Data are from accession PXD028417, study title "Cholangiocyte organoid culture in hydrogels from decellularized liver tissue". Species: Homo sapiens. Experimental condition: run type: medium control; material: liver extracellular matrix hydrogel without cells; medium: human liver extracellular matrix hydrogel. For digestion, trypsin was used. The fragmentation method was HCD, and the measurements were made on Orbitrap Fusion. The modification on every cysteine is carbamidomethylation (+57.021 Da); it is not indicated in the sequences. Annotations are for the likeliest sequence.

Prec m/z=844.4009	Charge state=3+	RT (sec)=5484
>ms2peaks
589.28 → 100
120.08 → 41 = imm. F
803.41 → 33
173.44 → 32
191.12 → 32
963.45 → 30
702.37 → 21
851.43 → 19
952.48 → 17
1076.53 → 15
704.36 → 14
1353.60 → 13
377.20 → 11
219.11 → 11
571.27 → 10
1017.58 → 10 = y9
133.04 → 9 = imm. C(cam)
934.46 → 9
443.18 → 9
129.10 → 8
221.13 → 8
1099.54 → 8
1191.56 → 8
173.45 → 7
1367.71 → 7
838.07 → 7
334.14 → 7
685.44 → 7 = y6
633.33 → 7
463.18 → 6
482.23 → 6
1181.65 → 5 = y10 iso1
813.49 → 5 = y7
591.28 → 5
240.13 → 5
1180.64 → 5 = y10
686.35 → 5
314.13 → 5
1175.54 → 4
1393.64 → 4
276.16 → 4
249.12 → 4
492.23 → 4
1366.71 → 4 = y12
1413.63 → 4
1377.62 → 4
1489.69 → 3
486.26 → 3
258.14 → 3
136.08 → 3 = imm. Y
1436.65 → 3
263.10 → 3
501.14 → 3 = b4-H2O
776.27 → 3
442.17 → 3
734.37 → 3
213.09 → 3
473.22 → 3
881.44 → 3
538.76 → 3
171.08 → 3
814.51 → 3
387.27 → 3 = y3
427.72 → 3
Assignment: QN[Deamidated]CDQ[Deamidated]FEKLGEYGFQNALIVR (about even); alternatively Q[Deamidated]NCDQ[Deamidated]FEKLGEYGFQNALIVR (less likely); alternatively Q[Deamidated]N[Deamidated]CDQFEKLGEYGFQNALIVR (less likely)
Localization is not certain.